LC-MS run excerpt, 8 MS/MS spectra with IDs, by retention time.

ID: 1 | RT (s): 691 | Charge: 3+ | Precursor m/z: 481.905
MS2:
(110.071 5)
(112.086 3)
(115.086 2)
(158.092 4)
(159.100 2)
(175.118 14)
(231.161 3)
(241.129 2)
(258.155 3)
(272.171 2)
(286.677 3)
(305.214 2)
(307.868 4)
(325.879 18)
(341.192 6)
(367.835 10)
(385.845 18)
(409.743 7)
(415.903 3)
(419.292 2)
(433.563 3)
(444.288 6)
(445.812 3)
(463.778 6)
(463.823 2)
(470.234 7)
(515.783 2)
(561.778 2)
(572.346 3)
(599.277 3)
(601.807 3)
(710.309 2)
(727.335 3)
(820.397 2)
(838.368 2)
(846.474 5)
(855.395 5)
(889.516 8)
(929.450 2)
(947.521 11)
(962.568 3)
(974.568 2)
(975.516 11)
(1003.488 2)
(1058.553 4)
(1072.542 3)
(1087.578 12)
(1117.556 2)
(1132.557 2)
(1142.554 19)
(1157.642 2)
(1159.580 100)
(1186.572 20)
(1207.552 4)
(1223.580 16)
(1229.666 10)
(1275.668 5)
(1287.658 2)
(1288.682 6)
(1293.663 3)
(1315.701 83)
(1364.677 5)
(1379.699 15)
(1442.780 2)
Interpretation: [TMTpro]-RQQEEM[Oxidation]M[Oxidation]R
Est. probability: 0.90
Explained intensity: 13%; Bonds covered: 5 of 7; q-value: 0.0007; Protein's organism: Mus musculus
Fragment assignments: 112.09 is immonium R-NH3; 158.09 is y1-NH3; 175.12 is y1; 231.16 is b1 2+; 258.16 is y2-CH4SO; 286.68 is b2-NH3 2+; 305.21 is whole tag; 561.78 is b6 2+; 572.35 is b2-NH3; 846.47 is b4; 947.52 is a5; 975.52 is b5; 1058.55 is b6-CH4SO

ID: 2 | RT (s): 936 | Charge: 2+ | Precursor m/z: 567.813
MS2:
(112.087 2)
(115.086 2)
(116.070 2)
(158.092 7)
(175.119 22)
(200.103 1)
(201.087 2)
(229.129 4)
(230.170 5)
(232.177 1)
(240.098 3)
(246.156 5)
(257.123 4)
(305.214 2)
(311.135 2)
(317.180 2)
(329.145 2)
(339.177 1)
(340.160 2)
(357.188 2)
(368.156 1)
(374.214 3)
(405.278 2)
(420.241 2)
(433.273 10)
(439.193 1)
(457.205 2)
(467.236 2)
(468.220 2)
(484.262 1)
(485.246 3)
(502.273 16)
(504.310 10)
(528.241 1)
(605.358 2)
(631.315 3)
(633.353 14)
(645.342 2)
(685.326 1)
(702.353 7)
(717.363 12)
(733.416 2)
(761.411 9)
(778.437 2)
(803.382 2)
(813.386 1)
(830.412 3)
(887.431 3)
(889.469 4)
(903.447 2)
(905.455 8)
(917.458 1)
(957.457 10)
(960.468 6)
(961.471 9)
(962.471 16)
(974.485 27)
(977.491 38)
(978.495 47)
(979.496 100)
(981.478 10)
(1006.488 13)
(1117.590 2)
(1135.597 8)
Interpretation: [TMTpro]-QAEQQAR
Est. probability: 0.99
Explained intensity: 28%; Bonds covered: 6 of 6; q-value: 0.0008; Protein's organism: Mus musculus
Fragment assignments: 112.09 is immonium R-NH3; 158.09 is y1-NH3; 175.12 is y1; 229.13 is y2-NH3; 246.16 is y2; 305.21 is whole tag; 311.14 is int. AEQ-H2O; 329.15 is int. AEQ; 357.19 is y3-NH3; 374.21 is y3; 405.28 is a1; 433.27 is b1; 457.21 is int. AEQQ; 484.26 is y4-H2O; 485.25 is y4-NH3; 502.27 is y4; 504.31 is b2; 605.36 is a3; 631.32 is y5; 633.35 is b3; 685.33 is y6-NH3; 702.35 is y6; 733.42 is a4; 761.41 is b4; 889.47 is b5

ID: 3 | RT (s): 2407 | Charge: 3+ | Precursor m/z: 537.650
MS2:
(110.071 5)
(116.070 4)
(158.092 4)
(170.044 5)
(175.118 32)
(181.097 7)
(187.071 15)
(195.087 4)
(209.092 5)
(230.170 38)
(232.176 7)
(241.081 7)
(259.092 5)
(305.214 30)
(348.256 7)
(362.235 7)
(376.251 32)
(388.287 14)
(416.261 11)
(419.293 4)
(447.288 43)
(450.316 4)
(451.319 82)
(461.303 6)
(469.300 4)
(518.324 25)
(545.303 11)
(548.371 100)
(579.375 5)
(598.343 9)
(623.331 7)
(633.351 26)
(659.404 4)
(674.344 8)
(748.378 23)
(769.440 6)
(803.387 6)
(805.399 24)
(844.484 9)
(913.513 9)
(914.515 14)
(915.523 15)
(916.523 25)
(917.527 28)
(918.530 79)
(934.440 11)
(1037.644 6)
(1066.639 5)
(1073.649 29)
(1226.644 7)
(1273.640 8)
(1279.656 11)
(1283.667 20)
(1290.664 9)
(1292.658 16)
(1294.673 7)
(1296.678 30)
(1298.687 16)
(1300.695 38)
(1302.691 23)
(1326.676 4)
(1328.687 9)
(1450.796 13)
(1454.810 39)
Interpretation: [TMTpro]-AK[TMTpro]EEELQR
Est. probability: 0.90
Explained intensity: 14%; Bonds covered: 6 of 7; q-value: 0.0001; Protein's organism: Mus musculus
Fragment assignments: 158.09 is y1-NH3; 175.12 is y1; 305.21 is whole tag; 348.26 is a1; 376.25 is b1; 416.26 is y3; 469.30 is b3 2+; 545.30 is y4; 598.34 is b5 2+; 674.34 is y5; 803.39 is y6; 1066.64 is b4

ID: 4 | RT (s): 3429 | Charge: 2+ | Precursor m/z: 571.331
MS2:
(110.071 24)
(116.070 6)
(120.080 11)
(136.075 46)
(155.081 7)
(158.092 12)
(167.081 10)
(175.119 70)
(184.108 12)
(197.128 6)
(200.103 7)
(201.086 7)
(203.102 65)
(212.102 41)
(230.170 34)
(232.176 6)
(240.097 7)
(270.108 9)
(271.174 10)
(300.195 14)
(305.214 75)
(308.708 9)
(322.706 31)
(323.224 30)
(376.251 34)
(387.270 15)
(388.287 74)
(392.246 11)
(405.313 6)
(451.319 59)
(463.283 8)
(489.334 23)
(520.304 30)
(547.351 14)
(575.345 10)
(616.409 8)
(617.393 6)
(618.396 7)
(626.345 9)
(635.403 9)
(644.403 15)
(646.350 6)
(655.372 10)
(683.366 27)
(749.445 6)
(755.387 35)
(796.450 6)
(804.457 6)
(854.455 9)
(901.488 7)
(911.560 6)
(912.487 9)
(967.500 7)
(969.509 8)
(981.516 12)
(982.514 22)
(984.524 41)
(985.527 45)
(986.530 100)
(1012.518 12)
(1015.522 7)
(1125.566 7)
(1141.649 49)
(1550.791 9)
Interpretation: [TMTpro]-SAYEVIR
Est. probability: 0.98
Explained intensity: 26%; Bonds covered: 6 of 6; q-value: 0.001; Protein's organism: Mus musculus
Fragment assignments: 136.08 is immonium Y; 158.09 is y1-NH3; 175.12 is y1; 271.17 is y2-NH3; 305.21 is whole tag; 387.27 is y3; 392.25 is b1; 463.28 is b2; 626.35 is b3; 755.39 is b4; 854.46 is b5; 1141.65 is prec

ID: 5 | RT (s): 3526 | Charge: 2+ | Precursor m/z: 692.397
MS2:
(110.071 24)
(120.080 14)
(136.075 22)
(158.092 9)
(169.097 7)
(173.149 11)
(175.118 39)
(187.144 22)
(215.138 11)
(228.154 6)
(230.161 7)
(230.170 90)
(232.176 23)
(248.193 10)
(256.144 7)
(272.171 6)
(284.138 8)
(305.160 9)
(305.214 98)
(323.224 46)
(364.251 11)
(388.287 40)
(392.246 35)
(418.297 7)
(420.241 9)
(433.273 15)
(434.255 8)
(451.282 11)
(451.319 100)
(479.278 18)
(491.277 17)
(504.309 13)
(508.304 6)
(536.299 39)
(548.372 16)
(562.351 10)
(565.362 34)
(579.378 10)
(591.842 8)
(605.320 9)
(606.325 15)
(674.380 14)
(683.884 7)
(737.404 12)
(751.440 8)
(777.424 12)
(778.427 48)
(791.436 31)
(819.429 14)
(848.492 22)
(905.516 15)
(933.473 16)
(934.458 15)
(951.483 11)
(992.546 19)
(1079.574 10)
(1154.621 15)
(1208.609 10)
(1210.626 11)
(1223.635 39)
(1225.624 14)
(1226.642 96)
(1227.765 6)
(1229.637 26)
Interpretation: [TMTpro]-SSGPWNK[TMTpro]
Est. probability: 0.99
Explained intensity: 35%; Bonds covered: 6 of 6; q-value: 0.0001; Protein's organism: Mus musculus
Fragment assignments: 305.21 is whole tag; 364.25 is a1; 392.25 is b1; 451.28 is a2; 451.32 is y1; 479.28 is b2; 508.30 is a3; 536.30 is b3; 565.36 is y2; 683.88 is prec-NH3 2+; 751.44 is y3; 791.44 is a5; 819.43 is b5; 848.49 is y4; 905.52 is y5; 933.47 is b6; 992.55 is y6

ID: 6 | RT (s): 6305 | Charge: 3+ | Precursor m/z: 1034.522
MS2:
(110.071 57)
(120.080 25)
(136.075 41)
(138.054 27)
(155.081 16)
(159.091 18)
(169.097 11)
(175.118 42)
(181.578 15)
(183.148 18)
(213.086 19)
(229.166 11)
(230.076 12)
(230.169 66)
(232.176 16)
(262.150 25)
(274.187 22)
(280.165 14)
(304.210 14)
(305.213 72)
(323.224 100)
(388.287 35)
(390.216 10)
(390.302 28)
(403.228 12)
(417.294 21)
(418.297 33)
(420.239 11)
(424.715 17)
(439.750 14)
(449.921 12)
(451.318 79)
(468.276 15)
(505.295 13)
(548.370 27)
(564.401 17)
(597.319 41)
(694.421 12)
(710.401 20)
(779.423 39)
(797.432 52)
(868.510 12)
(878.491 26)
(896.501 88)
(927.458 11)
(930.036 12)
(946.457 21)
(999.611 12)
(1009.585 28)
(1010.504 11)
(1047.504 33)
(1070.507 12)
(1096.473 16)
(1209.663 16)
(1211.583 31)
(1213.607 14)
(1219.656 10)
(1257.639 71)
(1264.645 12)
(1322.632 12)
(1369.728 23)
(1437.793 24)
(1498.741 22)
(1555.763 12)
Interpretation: [TMTpro]-YEISVIAEYSSGPGSPLTGNAATEEVR
Est. probability: 0.99
Explained intensity: 41%; Bonds covered: 15 of 26; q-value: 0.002; Protein's organism: Mus musculus
Fragment assignments: 136.08 is immonium Y; 175.12 is y1; 274.19 is y2; 305.21 is whole tag; 403.23 is y3; 468.28 is b1; 597.32 is b2; 710.40 is b3; 779.42 is b4-H2O; 797.43 is b4; 868.51 is a5; 878.49 is b5-H2O; 896.50 is b5; 946.46 is y9; 1009.59 is b6; 1047.50 is y10; 1209.66 is b8; 1257.64 is y12; 1498.74 is y15; 1555.76 is y16

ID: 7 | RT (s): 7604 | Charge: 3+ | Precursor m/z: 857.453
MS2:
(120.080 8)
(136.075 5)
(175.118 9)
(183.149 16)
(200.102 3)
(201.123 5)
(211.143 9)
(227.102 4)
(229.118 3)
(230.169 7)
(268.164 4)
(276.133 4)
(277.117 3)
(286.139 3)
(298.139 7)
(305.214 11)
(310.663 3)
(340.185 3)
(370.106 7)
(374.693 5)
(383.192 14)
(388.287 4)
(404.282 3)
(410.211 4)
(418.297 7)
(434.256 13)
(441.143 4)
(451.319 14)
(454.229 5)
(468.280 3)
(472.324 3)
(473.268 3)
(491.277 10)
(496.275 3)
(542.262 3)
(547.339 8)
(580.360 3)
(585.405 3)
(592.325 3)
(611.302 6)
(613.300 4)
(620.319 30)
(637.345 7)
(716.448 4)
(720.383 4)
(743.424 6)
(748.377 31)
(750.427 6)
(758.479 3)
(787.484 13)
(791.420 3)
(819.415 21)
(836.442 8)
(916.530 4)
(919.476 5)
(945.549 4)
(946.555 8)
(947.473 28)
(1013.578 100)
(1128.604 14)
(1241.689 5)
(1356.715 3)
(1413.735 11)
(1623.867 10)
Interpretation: [TMTpro]-EGEQAQPLGDLDPEAMLAILR
Est. probability: 0.99
Explained intensity: 75%; Bonds covered: 17 of 20; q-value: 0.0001; Protein's organism: Mus musculus
Fragment assignments: 175.12 is y1; 183.15 is int. PL-CO; 200.10 is int. QA; 201.12 is int. DL-CO; 211.14 is int. PL; 227.10 is int. PE; 229.12 is int. DL; 268.16 is int. PLG; 286.14 is int. LGD; 298.14 is int. PEA; 305.21 is whole tag; 383.19 is int. PLGD; 434.26 is b1; 472.32 is y4; 473.27 is b2-H2O; 491.28 is b2; 496.28 is int. PLGDL; 542.26 is int. PEAML; 585.41 is y5; 592.33 is a3; 611.30 is int. PLGDLD; 613.30 is int. PEAMLA; 620.32 is b3; 716.45 is y6; 720.38 is a4; 748.38 is b4; 787.48 is y7; 791.42 is a5; 819.42 is b5; 916.53 is y8; 919.48 is a6; 947.47 is b6; 1013.58 is y9; 1128.60 is y10; 1241.69 is y11; 1356.72 is y12; 1413.74 is y13; 1623.87 is y15

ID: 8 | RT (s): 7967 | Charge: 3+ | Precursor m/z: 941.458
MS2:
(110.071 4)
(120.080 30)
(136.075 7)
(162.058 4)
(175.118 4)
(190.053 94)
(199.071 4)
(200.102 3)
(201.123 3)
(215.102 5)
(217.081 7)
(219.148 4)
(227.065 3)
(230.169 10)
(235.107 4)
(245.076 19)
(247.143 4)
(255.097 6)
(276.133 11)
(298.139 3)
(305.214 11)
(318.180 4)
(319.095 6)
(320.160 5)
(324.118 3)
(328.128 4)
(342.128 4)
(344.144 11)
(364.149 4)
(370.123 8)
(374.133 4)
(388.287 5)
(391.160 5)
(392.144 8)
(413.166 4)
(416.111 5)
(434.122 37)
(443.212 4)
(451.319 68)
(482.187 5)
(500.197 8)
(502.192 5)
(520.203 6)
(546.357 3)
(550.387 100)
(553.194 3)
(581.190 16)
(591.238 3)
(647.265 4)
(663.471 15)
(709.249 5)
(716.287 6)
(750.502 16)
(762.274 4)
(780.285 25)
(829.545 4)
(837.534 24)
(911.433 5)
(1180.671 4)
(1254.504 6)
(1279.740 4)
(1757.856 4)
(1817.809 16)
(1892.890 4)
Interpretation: [Acetyl]-M[Oxidation]EDFQASEETAFVVDEVSSIVK[TMTpro]
Est. probability: 0.99
Explained intensity: 83%; Bonds covered: 13 of 21; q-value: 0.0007
Fragment assignments: 120.08 is immonium F; 162.06 is a1; 190.05 is b1; 199.07 is int. SE-H2O; 200.10 is int. QA; 201.12 is int. SI; 215.10 is int. VD; 217.08 is int. SE; 219.15 is int. FV-CO; 227.07 is int. ED-H2O; 245.08 is int. ED; 247.14 is int. FV; 255.10 is b2-CH4SO; 276.13 is int. FQ; 305.21 is whole tag; 318.18 is int. AFV; 319.10 is b2; 320.16 is int. TAF; 344.14 is int. VDE; 370.12 is b3-CH4SO; 374.13 is int. EDF-H2O; 391.16 is int. DFQ; 392.14 is int. EDF; 416.11 is b3-H2O; 434.12 is b3; 443.21 is int. VVDE; 451.32 is y1; 520.20 is int. EDFQ; 550.39 is y2; 553.19 is a4; 581.19 is b4; 663.47 is y3; 709.25 is b5; 716.29 is b6-CH4SO; 750.50 is y4; 762.27 is b6-H2O; 780.29 is b6; 837.53 is y5; 1180.67 is y8; 1279.74 is y9

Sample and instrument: The material is from Mus musculus. Experimental condition: material: chondrocytes; extract: total protein (unenriched); fraction: 11. Digestion enzyme: trypsin. Instrument of acquisition: Orbitrap Fusion Lumos.